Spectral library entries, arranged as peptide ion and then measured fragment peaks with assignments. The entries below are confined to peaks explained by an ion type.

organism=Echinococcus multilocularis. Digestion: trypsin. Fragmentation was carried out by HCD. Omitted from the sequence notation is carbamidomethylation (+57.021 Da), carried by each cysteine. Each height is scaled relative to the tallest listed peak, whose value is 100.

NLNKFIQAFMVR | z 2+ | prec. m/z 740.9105
104.053:6.51 [immonium M];
120.081:60.21 [immonium F];
175.119:43.99 [y1];
200.139:72.31 [a2];
211.108:8.45 [b2-NH3];
228.134:44.63 [b2];
243.146:24.21 [internal NK];
325.151:6.10 [b3-NH3];
342.176:8.40 [b3];
389.217:5.12 [internal FIQ];
390.214:8.43 [internal NKF];
405.229:7.67 [y3];
453.245:6.26 [b4-NH3];
552.295:9.44 [y4];
570.325:6.34 [y9(2+)];
589.342:4.76 [a5];
599.335:6.43 [b5-H2O];
600.314:10.57 [b5-NH3];
617.342:11.44 [b5];
623.336:24.49 [y5];
627.344:5.76 [y10(2+)];
675.382:13.38 [y11-NH3(2+)];
732.394:9.13 [prec-NH3(2+)];
734.368:6.12 [y6-NH3];
751.392:50.59 [y6];
864.477:82.57 [y7];
1011.545:100.00 [y8];
1139.639:21.91 [y9];
1236.654:5.74 [y10-NH3];
1253.678:28.27 [y10]
Estimated probability: 0.99